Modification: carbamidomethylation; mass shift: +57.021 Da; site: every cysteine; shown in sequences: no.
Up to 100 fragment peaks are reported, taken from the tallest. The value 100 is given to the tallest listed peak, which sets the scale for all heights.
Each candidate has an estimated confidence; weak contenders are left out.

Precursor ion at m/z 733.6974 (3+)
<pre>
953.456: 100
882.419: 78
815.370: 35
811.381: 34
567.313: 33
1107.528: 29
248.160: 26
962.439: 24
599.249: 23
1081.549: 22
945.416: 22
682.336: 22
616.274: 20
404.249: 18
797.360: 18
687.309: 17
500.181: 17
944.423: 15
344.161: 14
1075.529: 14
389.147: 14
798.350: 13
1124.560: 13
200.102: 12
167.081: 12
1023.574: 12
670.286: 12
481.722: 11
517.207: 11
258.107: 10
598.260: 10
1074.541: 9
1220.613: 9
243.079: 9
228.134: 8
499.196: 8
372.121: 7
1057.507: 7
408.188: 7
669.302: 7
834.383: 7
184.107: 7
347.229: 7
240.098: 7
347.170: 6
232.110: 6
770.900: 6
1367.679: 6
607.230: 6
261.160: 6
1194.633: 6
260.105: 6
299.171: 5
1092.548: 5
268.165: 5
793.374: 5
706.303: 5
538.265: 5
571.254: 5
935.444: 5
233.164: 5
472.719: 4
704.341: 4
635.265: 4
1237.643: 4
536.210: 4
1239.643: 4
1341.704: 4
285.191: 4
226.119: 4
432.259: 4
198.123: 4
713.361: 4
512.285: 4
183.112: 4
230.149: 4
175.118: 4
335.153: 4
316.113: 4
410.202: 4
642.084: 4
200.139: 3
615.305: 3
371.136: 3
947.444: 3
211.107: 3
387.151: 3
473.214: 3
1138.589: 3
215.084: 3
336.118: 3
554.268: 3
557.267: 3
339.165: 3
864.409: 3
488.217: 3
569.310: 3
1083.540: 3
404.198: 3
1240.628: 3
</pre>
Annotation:
ion	m/z
y2 +TK	248.160
y3 +V	347.229
y4 +G	404.249
y5 +Y	567.313
y6 +D	682.336
y7 +E	811.381
y8 +A	882.419
y9 +A	953.456
y10 +K[+43.0058]	1124.560
y11 +L	1237.643
b2 +QM	260.105
b3 +E	389.147
b4 +Q	517.207
b5 +V	616.274
b6 +A	687.309
b7 +Q	815.370
b8 +F	962.439
b9 +L	1075.529
y2-H2O	230.149
y7-H2O	793.374
y8-H2O	864.409
y9-H2O	935.444
y10-NH3	1107.528
y10-NH3 2+	554.268
y11-NH3	1220.613
y12-NH3	1367.679
b2-NH3	243.079
b3-H2O	371.136
b3-NH3	372.121
b4-H2O	499.196
b4-NH3	500.181
b5-H2O	598.260
b5-NH3	599.249
b6-H2O	669.302
b6-NH3	670.286
b7-H2O	797.360
b7-NH3	798.350
b8-H2O	944.423
b8-NH3	945.416
b9-H2O	1057.507
b10-NH3 2+	615.305
a2	232.110
internal-AQ	200.102
internal-QV-CO	200.139
internal-QV	228.134
internal-FL-CO	233.164
internal-EQ-H2O	240.098
internal-EQ	258.107
internal-FL	261.160
internal-LK[+43.0058]	285.191
internal-QVA	299.171
internal-AED	316.113
internal-DYG	336.118
internal-AQF	347.170
internal-AAED	387.151
internal-FLK[+43.0058]	432.259
internal-MEQV	488.217
Rank 1: QMEQVAQFLK[+43.0058]AAEDYGVTK
Confidence: probable, 90%
Also possible: none in contention
Error: +1.2 ppm
Intensity explained: 77%
Bonds covered: 16 of 18
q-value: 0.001
Protein: Transgelin (TAGLN, A0A8C0RDD6)
Organism: Canis lupus
Neutral mass: 2198.070 Da
Order taken from the database: Q1-M2, T18-K19

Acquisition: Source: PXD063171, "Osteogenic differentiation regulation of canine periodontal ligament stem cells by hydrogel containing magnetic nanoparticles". The sample derives from Canis lupus lupus. Proteins extracted in urea/TEAB with protease inhibitor (EasyPep kit), reduced with TCEP, alkylated with iodoacetamide, digested 3 h, cleaned up, dried and resuspended in 0.1% formic acid; analysed on a Q Exactive. Recorded for this sample: material: periodontal ligament stem cells. The protein sample was treated with trypsin for digestion. The mass spectrometer was Q Exactive.